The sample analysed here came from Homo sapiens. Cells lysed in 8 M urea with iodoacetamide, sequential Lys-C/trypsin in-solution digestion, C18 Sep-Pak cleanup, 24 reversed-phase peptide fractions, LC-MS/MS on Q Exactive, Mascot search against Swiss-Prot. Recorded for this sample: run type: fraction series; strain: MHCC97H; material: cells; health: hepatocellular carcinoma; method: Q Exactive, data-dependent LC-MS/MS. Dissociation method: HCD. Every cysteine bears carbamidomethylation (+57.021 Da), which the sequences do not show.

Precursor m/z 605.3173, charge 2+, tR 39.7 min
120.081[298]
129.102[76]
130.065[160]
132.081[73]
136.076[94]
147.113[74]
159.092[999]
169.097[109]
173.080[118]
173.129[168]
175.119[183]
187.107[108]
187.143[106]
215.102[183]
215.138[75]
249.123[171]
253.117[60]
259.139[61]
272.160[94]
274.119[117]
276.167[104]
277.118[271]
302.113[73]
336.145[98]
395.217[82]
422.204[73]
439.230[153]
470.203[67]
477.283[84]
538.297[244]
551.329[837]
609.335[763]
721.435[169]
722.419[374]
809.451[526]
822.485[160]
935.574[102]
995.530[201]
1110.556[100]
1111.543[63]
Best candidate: VDWSIAVYTR (very high, 99%)
Molecular formula: C56H84N14O16 | Theoretical neutral mass: 1208.6190 Da | Precursor mass error: +0.9 ppm | Matched intensity: 57% | Bond coverage: 9 of 9 | Precursor neutral mass: 1208.620 Da | Order not fixed by the main ion series: none
Peaks accounted for: Y immonium (136.076), W immonium (159.092), y1 (175.119), a2 (187.107), b2 (215.102), y2-NH3 (259.139), int(SIA) (272.160), int(WS) (274.119), y2 (276.167), int(DW) (302.113), y3-NH3 (422.204), y3 (439.230), b4-H2O (470.203), y4 (538.297), y5 (609.335), y6 (722.419), y7 (809.451), y8 (995.530), y9 (1110.556)